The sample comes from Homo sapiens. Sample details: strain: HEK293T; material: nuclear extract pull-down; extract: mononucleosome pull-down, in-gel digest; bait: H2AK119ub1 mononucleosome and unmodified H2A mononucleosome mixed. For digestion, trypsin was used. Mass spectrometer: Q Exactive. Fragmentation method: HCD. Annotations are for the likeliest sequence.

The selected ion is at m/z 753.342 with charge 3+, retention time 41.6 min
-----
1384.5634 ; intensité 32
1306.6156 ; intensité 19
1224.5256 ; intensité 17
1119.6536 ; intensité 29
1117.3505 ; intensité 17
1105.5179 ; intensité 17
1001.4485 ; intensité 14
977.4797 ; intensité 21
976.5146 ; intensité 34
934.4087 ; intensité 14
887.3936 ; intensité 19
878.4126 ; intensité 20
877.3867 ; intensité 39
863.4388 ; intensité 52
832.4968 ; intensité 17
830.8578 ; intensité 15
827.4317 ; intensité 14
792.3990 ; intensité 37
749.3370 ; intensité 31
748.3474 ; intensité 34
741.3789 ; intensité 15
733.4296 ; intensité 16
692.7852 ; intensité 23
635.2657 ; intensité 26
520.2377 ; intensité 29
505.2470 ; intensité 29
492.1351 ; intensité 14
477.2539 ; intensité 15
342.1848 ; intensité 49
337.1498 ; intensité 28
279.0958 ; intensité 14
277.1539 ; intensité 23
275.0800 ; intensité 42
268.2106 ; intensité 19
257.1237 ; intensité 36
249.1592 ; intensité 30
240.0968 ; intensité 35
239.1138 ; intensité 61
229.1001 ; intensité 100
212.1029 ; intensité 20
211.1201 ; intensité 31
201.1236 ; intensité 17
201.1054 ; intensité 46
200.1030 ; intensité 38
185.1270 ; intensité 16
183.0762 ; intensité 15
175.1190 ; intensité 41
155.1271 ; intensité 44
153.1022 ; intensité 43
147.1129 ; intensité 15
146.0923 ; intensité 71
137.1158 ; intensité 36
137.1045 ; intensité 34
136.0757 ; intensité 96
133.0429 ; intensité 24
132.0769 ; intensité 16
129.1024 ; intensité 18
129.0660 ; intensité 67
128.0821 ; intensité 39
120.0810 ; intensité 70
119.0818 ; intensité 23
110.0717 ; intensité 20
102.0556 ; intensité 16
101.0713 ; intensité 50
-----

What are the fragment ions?
y1 = 155.1271, y2 = 268.2106, y6 = 741.3789, y10 = 1224.5256, y11 = 1384.5634, y11++ = 692.7852, y12++ = 749.3370, y13++ = 830.8578, y14++ = 887.3936, y16++ = 1001.4485, b2 = 257.1237, y1-H2O = 137.1158, y14-H2O++ = 878.4126, b2-H2O = 239.1138, b2-NH3 = 240.0968, b3-NH3 = 337.1498, a1 = 101.0713, internal PMI = 342.1848, internal PMIY = 505.2470, E immonium = 102.0556, H immonium = 110.0717, C(cam) immonium = 133.0429, Y immonium = 136.0757

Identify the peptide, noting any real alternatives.
QQPMIYIC(cam)GEC(cam)HTENEIK(+8)
P(correct): 0.99